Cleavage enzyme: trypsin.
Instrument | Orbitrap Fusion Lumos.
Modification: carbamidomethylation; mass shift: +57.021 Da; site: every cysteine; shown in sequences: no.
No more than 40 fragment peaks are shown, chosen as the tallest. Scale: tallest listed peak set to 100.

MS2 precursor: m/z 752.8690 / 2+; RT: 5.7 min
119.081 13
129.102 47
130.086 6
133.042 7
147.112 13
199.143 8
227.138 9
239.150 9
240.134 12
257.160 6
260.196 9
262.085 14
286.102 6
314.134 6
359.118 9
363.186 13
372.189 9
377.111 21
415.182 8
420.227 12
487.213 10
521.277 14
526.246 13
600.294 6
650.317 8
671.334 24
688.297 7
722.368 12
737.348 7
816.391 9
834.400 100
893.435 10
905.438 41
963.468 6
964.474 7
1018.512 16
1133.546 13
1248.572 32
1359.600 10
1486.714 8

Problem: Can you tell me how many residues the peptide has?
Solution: Residue count: 13.

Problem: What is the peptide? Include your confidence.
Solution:
#1 KQDDLAPSETCLK (0.99)

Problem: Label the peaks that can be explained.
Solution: 147.112 = y1, 260.196 = y2, 420.227 = y3, 521.277 = y4, 650.317 = y5, 737.348 = y6, 834.400 = y7, 905.438 = y8, 1018.512 = y9, 1133.546 = y10, 1248.572 = y11, 257.160 = b2, 372.189 = b3, 487.213 = b4, 600.294 = b5, 671.334 = b6, 129.102 = y1-H2O, 130.086 = y1-NH3, 816.391 = y7-H2O, 1359.600 = y12-NH3, 239.150 = b2-H2O, 240.134 = b2-NH3, 262.085 = int. TC, 314.134 = int. PSE, 359.118 = int. QDD, 415.182 = int. DDLA, 688.297 = int. PSETCL, 133.042 = C(cam) immonium

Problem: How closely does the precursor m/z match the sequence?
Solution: By calculation the m/z is 752.8692, which means an error of -0.3 ppm.

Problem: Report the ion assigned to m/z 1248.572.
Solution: The signal at m/z 1248.572 is annotated y11: the last 11 residues (DDLAPSETCLK), charge 1+.

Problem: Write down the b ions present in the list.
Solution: b2, b3, b4, b5 and b6.

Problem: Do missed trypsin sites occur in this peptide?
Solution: The enzyme failed to cut after K1, giving a count of 1.